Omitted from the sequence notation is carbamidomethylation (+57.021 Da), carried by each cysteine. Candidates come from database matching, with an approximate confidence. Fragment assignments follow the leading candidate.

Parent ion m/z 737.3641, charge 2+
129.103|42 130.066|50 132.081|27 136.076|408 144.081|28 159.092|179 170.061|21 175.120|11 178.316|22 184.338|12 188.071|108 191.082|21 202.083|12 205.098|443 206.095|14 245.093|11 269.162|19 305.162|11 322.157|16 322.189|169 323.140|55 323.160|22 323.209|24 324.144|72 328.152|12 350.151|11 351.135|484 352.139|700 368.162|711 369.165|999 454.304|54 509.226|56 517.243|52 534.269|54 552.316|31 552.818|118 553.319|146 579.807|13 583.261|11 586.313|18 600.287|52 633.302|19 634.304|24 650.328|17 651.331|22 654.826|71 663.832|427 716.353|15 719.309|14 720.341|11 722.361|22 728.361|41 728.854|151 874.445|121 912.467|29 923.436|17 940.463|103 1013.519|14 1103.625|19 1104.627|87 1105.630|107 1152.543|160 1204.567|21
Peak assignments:
202.083 → b2
305.162 → y2-NH3
322.189 → y2
517.243 → y4-NH3
534.269 → y4
579.807 → y10 2+
583.261 → b5-NH3
600.287 → b5
654.826 → b12 2+
728.361 → prec-H2O 2+
728.854 → prec-NH3 2+
874.445 → y8
912.467 → a9
923.436 → b9-NH3
940.463 → b9
1013.519 → y9-NH3
1152.543 → b11
Candidate: SNNQRPSGVPDRF
Estimated confidence: 0.99
Molecular formula: C61H96N22O21
Mass error: +1.1 ppm
Matched intensity: 16%
Stretches of unproven order: S1-N2, Q4-R5, P6-V9, P10-D11

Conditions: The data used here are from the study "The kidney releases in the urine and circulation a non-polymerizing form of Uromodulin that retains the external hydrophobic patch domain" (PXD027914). The sample originates from Homo sapiens. Conditions of this sample: method: Orbitrap Fusion Lumos, chymotrypsin digest, EThcD. Cleavage enzyme: chymotrypsin. Fragmented using HCD.